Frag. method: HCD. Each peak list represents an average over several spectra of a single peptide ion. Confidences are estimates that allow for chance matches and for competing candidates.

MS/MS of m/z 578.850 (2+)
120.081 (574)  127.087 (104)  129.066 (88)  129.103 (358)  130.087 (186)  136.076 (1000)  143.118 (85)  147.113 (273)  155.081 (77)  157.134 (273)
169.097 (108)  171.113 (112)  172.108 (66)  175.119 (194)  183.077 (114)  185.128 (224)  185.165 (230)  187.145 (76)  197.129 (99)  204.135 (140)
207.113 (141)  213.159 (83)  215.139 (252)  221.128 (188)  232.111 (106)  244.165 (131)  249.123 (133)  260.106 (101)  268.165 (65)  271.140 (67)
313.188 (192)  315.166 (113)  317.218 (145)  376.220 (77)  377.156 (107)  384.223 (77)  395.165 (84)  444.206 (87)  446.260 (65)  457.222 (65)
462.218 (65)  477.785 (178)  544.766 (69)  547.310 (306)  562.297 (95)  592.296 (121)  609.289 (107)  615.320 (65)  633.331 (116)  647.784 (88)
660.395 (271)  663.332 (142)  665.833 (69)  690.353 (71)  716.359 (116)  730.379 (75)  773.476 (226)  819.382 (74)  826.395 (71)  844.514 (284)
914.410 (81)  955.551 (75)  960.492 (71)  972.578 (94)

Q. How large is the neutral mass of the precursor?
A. Computed: 1155.685 Da. Method: (m/z − 1.00728) × 2.

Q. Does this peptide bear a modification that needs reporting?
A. Nope.

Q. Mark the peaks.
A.
* 129.103 = y1-H2O
* 547.310 = y5
* 844.514 = y8
* 147.113 = y1
* 157.134 = a2
* 660.395 = y6
* 773.476 = y7
* 185.128 = b2
* 313.188 = b3
* 130.087 = y1-NH3
* 477.785 = y9-H2O^2
* 317.218 = y3
* 972.578 = y9
* 384.223 = b4
* 955.551 = y9-NH3
* 271.140 = AQA internal
* 446.260 = y4

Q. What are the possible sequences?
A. LAQAIITEGLK [confident]

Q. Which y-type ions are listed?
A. y1, y3, y4, y5, y6, y7, y8 and y9.

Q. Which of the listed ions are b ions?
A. b2, b3 and b4.